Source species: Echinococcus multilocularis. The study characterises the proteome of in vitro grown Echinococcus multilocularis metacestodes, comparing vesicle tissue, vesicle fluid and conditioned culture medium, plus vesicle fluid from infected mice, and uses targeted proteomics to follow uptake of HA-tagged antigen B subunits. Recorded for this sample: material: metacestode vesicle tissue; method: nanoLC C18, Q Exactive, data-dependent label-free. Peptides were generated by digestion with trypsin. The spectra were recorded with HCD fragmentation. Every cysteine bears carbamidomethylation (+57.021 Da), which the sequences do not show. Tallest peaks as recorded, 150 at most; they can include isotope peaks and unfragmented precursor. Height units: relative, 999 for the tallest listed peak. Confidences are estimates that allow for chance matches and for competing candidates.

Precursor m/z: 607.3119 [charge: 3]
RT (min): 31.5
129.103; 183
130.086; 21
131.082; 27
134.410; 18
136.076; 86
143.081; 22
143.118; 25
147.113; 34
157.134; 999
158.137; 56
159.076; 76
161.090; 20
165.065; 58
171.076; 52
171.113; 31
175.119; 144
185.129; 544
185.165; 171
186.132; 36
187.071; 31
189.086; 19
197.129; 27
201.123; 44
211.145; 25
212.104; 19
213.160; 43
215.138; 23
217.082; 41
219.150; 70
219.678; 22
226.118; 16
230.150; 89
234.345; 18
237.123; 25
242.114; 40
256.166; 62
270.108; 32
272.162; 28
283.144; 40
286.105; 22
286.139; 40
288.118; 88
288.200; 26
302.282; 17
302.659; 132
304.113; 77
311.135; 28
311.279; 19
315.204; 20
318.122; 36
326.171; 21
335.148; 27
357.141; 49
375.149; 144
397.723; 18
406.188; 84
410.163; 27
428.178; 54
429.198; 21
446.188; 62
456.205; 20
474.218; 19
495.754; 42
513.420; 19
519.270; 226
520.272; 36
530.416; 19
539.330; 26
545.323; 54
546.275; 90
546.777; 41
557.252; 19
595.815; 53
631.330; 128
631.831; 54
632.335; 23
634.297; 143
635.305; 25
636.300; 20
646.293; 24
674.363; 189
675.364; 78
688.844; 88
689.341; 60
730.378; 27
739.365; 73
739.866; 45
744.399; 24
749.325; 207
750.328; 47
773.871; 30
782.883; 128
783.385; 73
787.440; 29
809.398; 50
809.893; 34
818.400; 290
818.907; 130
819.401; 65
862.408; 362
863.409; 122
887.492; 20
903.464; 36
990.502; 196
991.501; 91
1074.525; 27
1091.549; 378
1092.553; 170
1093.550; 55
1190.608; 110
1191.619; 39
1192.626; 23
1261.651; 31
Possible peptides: {"ALASTDAVTKLDDIACR": "confident, 99%"}
Chemical formula: C75H130N22O28S | Error: -0.4 ppm | Cleavages seen: 15 of 16 | Measured neutral mass: 1818.914 Da | Stretches of unproven order: A1-L2
Ion assignments: {"175.119": "y1", "335.148": "y2", "406.188": "y3", "519.270": "y4", "634.297": "y5", "749.325": "y6", "862.408": "y7", "990.502": "y8", "495.754": "y8²⁺", "1091.549": "y9", "546.275": "y9²⁺", "1190.608": "y10", "595.815": "y10²⁺", "1261.651": "y11", "631.330": "y11²⁺", "688.844": "y12²⁺", "739.365": "y13²⁺", "782.883": "y14²⁺", "818.400": "y15²⁺", "185.129": "b2", "256.166": "b3", "318.122": "y2-NH3", "1074.525": "y9-NH3", "773.871": "y14-H2O²⁺", "809.398": "y15-H2O²⁺", "157.134": "a2", "131.082": "AS-CO internal", "143.118": "AV-CO internal", "159.076": "AS internal", "161.090": "ST-CO internal", "171.076": "ST-H2O internal", "171.113": "AV internal", "187.071": "DA internal", "189.086": "ST internal", "201.123": "VT internal", "217.082": "TD internal", "230.150": "TK internal", "270.108": "TDA-H2O internal", "272.162": "LAS internal", "286.105": "STD-H2O internal", "286.139": "DAV internal", "288.118": "TDA internal", "304.113": "STD internal", "375.149": "ASTD internal", "158.137": "a2 isotope", "186.132": "b2 isotope", "520.272": "y4 isotope", "546.777": "y9²⁺ isotope", "631.831": "y11²⁺ isotope", "632.335": "y11²⁺ 2nd isotope", "635.305": "y5 isotope", "689.341": "y12²⁺ isotope", "739.866": "y13²⁺ isotope", "750.328": "y6 isotope", "783.385": "y14²⁺ isotope", "809.893": "y15-H2O²⁺ isotope", "818.907": "y15²⁺ isotope", "819.401": "y15²⁺ 2nd isotope", "863.409": "y7 isotope", "991.501": "y8 isotope", "1092.553": "y9 isotope", "1093.550": "y9 2nd isotope", "1191.619": "y10 isotope", "1192.626": "y10 2nd isotope"}